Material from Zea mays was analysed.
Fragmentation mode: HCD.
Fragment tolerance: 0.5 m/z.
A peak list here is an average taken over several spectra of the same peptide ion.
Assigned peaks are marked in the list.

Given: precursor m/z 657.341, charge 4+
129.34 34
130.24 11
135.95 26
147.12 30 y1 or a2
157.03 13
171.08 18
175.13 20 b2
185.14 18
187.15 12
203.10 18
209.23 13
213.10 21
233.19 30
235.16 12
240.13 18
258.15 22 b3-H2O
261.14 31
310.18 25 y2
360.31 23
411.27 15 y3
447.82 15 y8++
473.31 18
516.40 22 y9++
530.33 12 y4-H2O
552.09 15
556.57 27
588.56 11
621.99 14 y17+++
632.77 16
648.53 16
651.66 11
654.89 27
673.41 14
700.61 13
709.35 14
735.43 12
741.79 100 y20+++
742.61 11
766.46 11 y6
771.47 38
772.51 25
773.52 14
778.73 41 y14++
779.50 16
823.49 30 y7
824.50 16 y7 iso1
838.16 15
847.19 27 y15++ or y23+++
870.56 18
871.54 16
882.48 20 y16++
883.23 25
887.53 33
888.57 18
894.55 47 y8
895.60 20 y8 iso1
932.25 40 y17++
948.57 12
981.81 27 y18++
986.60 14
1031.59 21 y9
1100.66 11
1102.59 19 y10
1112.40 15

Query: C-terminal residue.
That is lysine (K).

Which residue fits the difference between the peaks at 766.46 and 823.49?
The distance between the peaks is 57.03, which fits the residue mass of glycine (G), 57.02.

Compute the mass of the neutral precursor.
The neutral mass is 2625.335 Da, from (m/z − 1.00728) × 4.

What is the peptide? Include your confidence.
SSTEPYVVAHNILLAHAGAFHTYK (prob. 0.99)

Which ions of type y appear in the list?
y2, y3, y6, y7, y8, y9, y10, y14, y16, y17, y18 and y20.